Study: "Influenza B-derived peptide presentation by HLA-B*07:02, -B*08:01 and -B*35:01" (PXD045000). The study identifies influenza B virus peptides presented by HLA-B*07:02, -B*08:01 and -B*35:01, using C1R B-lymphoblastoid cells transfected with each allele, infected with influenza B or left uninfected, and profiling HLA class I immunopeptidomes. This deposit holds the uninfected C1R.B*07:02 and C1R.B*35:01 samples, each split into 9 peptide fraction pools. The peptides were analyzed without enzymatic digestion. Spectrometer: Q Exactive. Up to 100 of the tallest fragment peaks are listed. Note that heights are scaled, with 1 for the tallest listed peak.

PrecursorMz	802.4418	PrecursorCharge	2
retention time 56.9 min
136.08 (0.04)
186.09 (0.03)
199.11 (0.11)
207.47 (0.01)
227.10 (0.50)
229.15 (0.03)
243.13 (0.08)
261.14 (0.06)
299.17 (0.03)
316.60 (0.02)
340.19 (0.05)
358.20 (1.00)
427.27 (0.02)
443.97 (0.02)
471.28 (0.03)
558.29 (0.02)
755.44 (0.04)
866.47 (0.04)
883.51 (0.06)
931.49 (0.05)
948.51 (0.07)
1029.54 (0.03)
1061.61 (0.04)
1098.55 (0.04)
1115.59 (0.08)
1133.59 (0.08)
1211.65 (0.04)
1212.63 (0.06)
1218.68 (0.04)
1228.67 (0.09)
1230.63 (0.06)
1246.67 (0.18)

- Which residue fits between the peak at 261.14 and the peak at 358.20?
  The spacing comes out at 97.06. That corresponds to proline (P), residue mass 97.05.

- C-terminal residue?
  The residue is leucine or isoleucine (L/I).

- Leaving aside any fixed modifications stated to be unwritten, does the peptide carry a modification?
  No, there is none to report.

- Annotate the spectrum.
  261.14: y2 +EI, 358.20: y3 +P, 471.28: y4 +I, 186.09: b2 +AN, 299.17: b3 +L, 427.27: b4 +K, 755.44: b7 +TLN, 883.51: b8 +Q, 1133.59: b10 +YS, 1246.67: b11 +I, 243.13: y2-H2O, 340.19: y3-H2O, 866.47: b8-NH3, 1029.54: b9-NH3, 1115.59: b10-H2O, 558.29: b10-H2O²⁺, 1228.67: b11-H2O, 1218.68: a11, 199.11: internal PE-CO, 227.10: internal PE, 136.08: immonium Y

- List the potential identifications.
  ANLKTLNQYSIPEI (99%)

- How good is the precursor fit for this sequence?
  Expected m/z 802.4381; deviation +4.6 ppm.